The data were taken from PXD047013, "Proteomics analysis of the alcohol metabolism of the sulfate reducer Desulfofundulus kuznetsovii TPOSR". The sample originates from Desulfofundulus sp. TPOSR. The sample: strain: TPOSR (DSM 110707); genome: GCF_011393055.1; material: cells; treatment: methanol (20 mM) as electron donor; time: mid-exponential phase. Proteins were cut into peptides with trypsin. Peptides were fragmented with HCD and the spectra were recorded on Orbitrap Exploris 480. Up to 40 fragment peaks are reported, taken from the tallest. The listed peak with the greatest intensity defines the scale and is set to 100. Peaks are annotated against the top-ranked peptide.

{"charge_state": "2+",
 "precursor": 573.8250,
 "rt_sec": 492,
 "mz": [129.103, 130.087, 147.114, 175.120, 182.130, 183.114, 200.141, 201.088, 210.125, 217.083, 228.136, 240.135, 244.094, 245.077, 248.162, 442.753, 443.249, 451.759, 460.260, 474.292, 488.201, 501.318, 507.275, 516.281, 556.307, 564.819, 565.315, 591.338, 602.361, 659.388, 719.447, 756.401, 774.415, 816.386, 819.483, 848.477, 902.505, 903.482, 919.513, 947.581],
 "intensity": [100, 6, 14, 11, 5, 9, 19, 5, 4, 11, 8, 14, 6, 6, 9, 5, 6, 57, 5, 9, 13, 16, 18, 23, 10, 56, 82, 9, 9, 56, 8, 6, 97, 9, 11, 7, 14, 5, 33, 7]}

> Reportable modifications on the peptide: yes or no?
Negative.

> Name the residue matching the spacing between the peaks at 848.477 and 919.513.
The residue matching the gap of 71.036 is alanine (A), residue mass 71.037.

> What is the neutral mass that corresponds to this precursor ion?
1145.635 Da, obtained as 2 × (m/z − 1.00728).

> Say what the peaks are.
147.114	y1 +K
248.162	y2 +T
591.338	y5 +TEL
848.477	y7 +EK
919.513	y8 +A
460.260	y8^2
228.136	b2 +QV
556.307	b5 +AEK
129.103	y1-18
130.087	y1-17
210.125	b2-18
200.141	a2
564.819	precursor-18^2
565.315	precursor-17^2

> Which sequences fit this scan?
QVAEKTELTK
Chance of being right: 99%
Could also be: none found

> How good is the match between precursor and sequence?
Computed m/z 573.8219, giving +5.4 ppm error.

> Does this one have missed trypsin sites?
Missed after K5; count 1.